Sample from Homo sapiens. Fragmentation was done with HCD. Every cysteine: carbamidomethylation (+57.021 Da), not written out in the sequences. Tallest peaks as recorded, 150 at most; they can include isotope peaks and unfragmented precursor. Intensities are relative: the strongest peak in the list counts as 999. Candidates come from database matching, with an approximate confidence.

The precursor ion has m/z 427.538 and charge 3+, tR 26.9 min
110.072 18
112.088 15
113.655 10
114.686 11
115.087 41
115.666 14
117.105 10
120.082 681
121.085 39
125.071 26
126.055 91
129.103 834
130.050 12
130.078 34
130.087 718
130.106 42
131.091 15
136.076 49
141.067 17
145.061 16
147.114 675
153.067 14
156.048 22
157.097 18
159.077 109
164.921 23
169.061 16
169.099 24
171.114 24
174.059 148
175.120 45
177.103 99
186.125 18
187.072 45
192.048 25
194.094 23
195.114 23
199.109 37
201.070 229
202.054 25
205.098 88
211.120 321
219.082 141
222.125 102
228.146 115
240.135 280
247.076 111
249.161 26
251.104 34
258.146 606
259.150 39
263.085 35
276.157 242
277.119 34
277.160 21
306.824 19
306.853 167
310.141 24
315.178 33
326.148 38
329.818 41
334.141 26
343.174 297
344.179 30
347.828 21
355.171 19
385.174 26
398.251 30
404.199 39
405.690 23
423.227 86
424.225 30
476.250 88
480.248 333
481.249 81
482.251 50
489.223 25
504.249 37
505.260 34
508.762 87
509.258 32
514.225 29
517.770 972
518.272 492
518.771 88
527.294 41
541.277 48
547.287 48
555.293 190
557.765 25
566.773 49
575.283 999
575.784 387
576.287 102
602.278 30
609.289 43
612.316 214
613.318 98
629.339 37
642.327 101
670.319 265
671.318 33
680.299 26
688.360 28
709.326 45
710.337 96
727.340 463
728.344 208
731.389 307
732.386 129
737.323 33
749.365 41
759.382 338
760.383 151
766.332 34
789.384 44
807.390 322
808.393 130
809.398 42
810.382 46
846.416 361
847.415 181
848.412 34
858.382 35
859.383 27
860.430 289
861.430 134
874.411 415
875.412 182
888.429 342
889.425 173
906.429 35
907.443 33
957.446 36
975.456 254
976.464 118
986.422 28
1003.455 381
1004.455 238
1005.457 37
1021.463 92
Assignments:
- 575.28: y10++
- 517.77: y9++
- 129.10: y1-H2O
- 130.09: y1-NH3
- 120.08: immonium F
- 147.11: y1
- 258.15: y2-H2O
- 518.27: y9++ isotope
- 575.78: y10++ isotope
- 480.25: y4
- 807.39: y7
- 343.17: int(DAR)
- 276.16: y2
- 219.08: a2
- 808.39: y7 isotope
- 228.15: int(AR)
- 247.08: b2
- 159.08: int(DA-CO)
- 576.29: y10++ 2nd isotope
- 177.10: int(GF-CO)
- 710.34: y6
- 205.10: int(GF)
- 518.77: y9++ 2nd isotope
- 508.76: y9-H2O++
- 423.23: y3
- 481.25: y4 isotope
- 482.25: y4 2nd isotope
- 566.77: y10-NH3++
- 187.07: int(DA)
- 789.38: y7-H2O
- 609.29: y5
- 809.40: y7 2nd isotope
- 404.20: y7++
- 259.15: y2-H2O isotope
- 121.09: immonium F isotope
- 199.11: int(PT)
- 858.38: b8
- 277.12: int(FE)
- 344.18: int(DAR) isotope
- 859.38: b8 isotope
- 334.14: int(EGF)
- 385.17: int(PTEG)
- 171.11: int(PT-CO)
- 277.16: y2 isotope
- 131.09: y1-NH3 isotope
- 112.09: immonium R-NH3
Likeliest peptide: MDARPTEGFEK (prob. 99%)
Calculated mass: 1279.5867 Da; Explained intensity: 52%; Precursor neutral mass: 1279.592 Da; Residues whose order the peaks leave open: A3-R4